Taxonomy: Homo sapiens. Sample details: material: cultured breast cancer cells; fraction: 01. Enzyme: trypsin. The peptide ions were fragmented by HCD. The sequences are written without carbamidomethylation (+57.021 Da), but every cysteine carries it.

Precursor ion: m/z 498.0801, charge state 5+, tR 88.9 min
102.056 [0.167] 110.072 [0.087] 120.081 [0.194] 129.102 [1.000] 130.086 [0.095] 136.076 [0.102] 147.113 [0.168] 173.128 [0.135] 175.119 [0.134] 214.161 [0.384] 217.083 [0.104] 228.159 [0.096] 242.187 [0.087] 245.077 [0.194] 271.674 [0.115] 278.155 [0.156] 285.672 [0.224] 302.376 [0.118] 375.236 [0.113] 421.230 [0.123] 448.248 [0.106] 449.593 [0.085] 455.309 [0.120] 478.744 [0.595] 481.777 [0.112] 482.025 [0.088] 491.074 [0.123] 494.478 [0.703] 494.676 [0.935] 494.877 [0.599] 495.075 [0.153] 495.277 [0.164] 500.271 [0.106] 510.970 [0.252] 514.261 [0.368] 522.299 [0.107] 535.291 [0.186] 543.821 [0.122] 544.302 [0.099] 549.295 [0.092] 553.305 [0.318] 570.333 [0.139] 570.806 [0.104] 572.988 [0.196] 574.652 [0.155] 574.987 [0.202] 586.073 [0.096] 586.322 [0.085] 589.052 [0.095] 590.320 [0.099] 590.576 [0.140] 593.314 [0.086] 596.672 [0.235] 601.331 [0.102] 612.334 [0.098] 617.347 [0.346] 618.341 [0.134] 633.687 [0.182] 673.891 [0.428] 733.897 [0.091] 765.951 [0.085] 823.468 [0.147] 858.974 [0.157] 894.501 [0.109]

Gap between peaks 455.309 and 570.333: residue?
They sit 115.024 apart, and that matches aspartate (D) (residue mass 115.027).

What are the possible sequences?
  RKAVDEAADALLKAKEELEKMK [secure]

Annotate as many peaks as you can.
147.113,y1
278.155,y2
535.291,y4
553.305,y9++
617.347,y10++
673.891,y11++
449.593,y11+++
765.951,y13++
510.970,y13+++
823.468,y14++
858.974,y15++
572.988,y15+++
894.501,y16++
596.672,y16+++
455.309,b4
228.159,b4++
570.333,b5
285.672,b5++
421.230,b8++
478.744,b9++
514.261,b10++
570.806,b11++
129.102,y1-H2O
130.086,y1-NH3
618.341,b12-H2O++
494.478,parent-H2O^5
494.676,parent-NH3^5
217.083,internal DE-CO
242.187,internal LK
245.077,internal DE
500.271,internal KEEL
102.056,imm. E
494.877,parent-NH3^5 isotope
495.075,parent-NH3^5 2nd isotope
495.277,parent-NH3^5 3rd isotope

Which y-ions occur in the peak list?
y1, y2, y4, y9, y10, y11, y13, y14, y15 and y16.

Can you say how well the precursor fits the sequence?
The error is +2.7 ppm, given a calculated m/z of 498.0788.

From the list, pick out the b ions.
b4, b5, b8, b9, b10 and b11.